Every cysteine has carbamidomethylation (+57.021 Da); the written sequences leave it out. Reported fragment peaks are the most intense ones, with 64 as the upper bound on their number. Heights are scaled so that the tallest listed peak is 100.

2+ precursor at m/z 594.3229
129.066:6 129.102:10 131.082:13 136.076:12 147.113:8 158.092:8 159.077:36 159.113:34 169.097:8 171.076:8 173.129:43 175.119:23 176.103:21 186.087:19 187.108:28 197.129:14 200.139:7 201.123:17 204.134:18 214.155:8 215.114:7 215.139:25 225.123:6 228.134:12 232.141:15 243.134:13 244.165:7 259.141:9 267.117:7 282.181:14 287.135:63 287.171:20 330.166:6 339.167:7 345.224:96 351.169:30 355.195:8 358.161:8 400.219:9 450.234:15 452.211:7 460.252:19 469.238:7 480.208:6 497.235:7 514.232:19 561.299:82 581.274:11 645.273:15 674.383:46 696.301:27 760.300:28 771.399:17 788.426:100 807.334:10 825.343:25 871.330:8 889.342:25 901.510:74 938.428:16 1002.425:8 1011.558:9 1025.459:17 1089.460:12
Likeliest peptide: TGQLNITDLGR, very high, 99%
Calculated mass: 1186.6306 Da | Matched intensity: 54% | Bonds covered: 9 of 10 | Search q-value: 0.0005 | Measured neutral mass: 1186.631 Da
Assigned peaks:
- y1, 175.119
- y2, 232.141
- y3, 345.224
- y4, 460.252
- y5, 561.299
- y6, 674.383
- y7, 788.426
- y8, 901.510
- b2, 159.077
- b3, 287.135
- b4, 400.219
- y1-NH3, 158.092
- y2-NH3, 215.114
- y7-NH3, 771.399
- y9-H2O, 1011.558
- b5-NH3, 497.235
- a2, 131.082
- a3, 259.141
- GQ internal, 186.087
- IT-H2O internal, 197.129
- LN-CO internal, 200.139
- IT internal, 215.139
- LN internal, 228.134
- ITD internal, 330.166

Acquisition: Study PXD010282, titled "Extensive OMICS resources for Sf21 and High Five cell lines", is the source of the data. Organisms in this study: Spodoptera frugiperda and Trichoplusia ni. Experimental condition: strain: Sf21; material: cells; extract: tryptic peptides, high pH reversed-phase prefractionated; method: MaxQuant Andromeda peak list, HCD FTMS. Peptides were produced with trypsin as the protease. Note that fragments of known charge are reported as if singly charged.